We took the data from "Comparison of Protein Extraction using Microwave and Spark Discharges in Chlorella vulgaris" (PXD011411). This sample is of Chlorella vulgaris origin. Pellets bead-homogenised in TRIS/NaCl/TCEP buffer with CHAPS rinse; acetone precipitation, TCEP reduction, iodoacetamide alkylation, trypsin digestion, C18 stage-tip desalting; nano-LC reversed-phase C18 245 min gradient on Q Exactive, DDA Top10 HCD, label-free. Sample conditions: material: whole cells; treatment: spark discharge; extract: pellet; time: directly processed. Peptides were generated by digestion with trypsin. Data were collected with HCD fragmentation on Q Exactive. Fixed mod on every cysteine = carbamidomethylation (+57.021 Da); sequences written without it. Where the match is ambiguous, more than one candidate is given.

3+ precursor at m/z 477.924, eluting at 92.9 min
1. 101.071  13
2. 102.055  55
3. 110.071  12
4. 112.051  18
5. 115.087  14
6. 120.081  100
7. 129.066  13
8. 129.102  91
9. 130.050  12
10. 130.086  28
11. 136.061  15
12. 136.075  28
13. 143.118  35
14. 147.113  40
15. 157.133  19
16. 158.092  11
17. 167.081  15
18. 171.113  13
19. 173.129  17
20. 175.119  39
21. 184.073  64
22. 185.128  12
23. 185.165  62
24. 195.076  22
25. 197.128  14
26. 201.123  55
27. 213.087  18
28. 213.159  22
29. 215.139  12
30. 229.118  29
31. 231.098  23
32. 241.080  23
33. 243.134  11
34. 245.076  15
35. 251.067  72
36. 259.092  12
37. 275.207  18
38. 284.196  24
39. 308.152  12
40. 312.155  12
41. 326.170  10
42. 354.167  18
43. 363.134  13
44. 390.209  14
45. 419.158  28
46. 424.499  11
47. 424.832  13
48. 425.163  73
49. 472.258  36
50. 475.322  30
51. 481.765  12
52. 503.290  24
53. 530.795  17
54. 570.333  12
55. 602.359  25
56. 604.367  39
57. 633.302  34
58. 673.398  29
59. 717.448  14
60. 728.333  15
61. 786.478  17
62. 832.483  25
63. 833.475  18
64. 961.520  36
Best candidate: EELVEDIESLKK
Est. probability: 0.99
Alternatives: none in contention
Modified residues: none
Calculated mass: 1430.7504 Da
Bonds covered: 9 of 11
Protein match: Cyanobacterial aminoacyl-tRNA synthetase CAAD domain-containing protein (D9Q98_002228, A0A9D4Z121)
Protein positions: 136-147
Organism: Chlorella vulgaris
Measured neutral mass: 1430.750 Da
Order not fixed by the main ion series: S9-L10
Explained peaks:
mz,ion
147.113,y1
275.207,y2
475.322,y4
604.367,y5
717.448,y6
832.483,y7
961.520,y8
530.795,y9 2+
259.092,b2
129.102,y1-H2O
130.086,y1-NH3
241.080,b2-H2O
354.167,b3-H2O
102.055,a1
231.098,a2